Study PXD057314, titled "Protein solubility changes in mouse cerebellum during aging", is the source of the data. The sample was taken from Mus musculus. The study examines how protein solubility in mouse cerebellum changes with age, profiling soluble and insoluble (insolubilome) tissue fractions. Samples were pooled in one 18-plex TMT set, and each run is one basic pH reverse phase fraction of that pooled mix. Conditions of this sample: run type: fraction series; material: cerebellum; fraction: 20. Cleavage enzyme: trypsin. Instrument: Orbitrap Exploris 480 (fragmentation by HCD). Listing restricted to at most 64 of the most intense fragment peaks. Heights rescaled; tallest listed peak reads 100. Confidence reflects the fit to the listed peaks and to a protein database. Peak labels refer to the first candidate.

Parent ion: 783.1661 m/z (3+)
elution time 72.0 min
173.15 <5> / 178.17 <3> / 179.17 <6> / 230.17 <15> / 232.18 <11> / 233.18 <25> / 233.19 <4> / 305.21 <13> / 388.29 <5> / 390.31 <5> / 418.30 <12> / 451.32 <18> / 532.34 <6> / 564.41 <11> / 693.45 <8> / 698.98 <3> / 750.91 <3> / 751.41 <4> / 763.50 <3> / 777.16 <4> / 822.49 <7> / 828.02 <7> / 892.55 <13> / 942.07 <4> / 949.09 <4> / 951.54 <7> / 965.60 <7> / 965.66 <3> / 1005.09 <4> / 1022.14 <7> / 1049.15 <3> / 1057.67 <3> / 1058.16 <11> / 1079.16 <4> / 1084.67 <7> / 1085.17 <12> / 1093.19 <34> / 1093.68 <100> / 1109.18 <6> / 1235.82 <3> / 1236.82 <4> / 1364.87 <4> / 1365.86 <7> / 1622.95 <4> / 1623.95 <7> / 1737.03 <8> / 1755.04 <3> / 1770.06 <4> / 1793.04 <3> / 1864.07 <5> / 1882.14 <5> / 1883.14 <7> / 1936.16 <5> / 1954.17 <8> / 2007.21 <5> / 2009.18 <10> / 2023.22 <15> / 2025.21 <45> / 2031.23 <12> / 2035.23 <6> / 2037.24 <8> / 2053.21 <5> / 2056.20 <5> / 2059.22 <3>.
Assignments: 451.32 = y1, 892.55 = b7++, 305.21 = whole tag, 418.30 = b1, 564.41 = y2, 693.45 = y3, 822.49 = y4, 828.02 = b6++, 951.54 = y5, 965.60 = y8++, 532.34 = b2, 390.31 = a1, 777.16 = precursor-H2O+++, 949.09 = b8++, 763.50 = b5++, 698.98 = b4++
Proposed peptide: (tmtpro)-LNK(tmtpro)K(tmtpro)EEELK(tmtpro)
Confidence: 99%
Formula: C81[13C]28H187N17[15N]8O29
Calculated monoisotopic mass: 2346.4629 Da
Precursor error: +5.8 ppm
Share of listed intensity explained: 21%
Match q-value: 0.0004